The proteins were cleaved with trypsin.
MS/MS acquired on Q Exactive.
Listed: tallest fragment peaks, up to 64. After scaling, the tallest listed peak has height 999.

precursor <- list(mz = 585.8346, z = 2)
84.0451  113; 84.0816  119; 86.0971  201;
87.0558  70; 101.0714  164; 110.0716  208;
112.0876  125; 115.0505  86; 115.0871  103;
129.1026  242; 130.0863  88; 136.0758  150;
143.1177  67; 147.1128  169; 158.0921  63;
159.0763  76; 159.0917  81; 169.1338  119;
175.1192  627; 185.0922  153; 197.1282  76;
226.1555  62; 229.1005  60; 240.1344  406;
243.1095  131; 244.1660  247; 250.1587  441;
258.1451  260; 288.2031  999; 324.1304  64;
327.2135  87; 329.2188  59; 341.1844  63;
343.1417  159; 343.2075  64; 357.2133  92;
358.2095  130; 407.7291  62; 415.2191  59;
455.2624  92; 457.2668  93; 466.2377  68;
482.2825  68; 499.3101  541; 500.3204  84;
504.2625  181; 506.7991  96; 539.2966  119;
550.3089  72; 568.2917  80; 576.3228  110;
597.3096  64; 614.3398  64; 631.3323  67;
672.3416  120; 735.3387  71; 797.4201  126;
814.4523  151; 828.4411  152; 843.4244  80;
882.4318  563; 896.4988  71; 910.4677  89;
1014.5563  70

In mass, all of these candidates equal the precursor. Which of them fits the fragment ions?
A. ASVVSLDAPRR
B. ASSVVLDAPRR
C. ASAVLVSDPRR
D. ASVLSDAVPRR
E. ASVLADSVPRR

ASVVSLDAPRR, choice A. Matched b and y ions per candidate: 11 for A, 6 for B, 4 for C, 7 for D and 6 for E.

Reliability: confident, 99%
What each peak is: y1 = 175.1192, y4 = 499.3101, b3-H2O = 240.1344, b3 = 258.1451, immonium L/I = 86.0971, y7 = 814.4523, y7-NH3 = 797.4201, immonium R-NH3 = 112.0876, y9(2+) = 506.7991, y8(2+) = 457.2668, b4 = 357.2133, b2 = 159.0763, y10(2+) = 550.3089, y8-NH3 = 896.4988, y4-NH3 = 482.2825, y5-NH3 = 597.3096, y5 = 614.3398, y1-NH3 = 158.0921, y7(2+) = 407.7291, VSLD internal = 415.2191, a4 = 329.2188